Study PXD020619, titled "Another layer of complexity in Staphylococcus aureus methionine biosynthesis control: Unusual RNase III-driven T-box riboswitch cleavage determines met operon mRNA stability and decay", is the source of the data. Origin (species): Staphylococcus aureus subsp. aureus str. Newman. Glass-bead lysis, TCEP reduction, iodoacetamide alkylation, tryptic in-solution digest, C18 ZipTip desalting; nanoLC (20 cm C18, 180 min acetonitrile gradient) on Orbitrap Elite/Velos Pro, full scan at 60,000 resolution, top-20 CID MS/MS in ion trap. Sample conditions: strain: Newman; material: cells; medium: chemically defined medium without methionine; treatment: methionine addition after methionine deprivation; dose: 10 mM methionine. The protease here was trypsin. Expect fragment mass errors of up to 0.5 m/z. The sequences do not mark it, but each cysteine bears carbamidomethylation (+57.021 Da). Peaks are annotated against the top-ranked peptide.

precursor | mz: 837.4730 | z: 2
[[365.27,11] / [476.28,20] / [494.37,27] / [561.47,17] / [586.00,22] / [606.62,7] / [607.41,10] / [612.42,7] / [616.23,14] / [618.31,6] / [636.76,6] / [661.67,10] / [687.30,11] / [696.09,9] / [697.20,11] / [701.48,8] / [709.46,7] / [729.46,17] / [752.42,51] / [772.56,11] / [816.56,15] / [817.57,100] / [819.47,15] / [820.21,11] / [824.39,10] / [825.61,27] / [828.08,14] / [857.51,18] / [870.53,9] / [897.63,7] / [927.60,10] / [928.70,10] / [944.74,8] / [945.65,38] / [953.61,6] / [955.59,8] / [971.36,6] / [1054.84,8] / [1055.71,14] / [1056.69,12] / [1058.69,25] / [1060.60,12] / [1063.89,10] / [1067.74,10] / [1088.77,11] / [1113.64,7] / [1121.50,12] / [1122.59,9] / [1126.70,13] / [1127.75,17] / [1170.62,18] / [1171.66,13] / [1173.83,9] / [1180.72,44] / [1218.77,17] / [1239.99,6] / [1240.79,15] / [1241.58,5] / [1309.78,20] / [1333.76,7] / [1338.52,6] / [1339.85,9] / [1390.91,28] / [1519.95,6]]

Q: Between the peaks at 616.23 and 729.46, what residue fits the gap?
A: The gap comes to 113.23. The residue that fits is leucine or isoleucine (L/I), residue mass 113.08.

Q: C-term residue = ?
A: Lysine, K.

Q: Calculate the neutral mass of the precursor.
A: Evaluating 2 × (m/z − 1.00728) gives 1672.931 Da.

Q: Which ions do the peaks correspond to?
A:
mz,ion
365.27,y3 +PIK(+8.01)
494.37,y4 +E
607.41,y5 +I
817.57,y7 +PI
945.65,y8 +Q
1058.69,y9 +I
1218.77,y10 +C
1333.76,y11 +D
1390.91,y12 +G
696.09,y12++
752.42,y13++ +I
616.23,b6
729.46,b7 +I
857.51,b8 +Q
1067.74,b10 +PI
1180.72,b11 +I
1309.78,b12 +E
1519.95,b14 +PI
476.28,y4-H2O
927.60,y8-H2O
701.48,a7

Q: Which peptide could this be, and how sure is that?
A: GLIGDCIQPIIEPIK(+8.01)
Assignment confidence: firm

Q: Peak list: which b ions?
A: b6, b7, b8, b10, b11, b12 and b14.

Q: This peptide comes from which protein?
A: Uncharacterized protein (NWMN_0141, A0A0H3KA49), residues 23 to 37.

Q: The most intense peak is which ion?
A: Identity of m/z 817.57: y7 - the last 7 residues (PIIEPIK), charge 1+.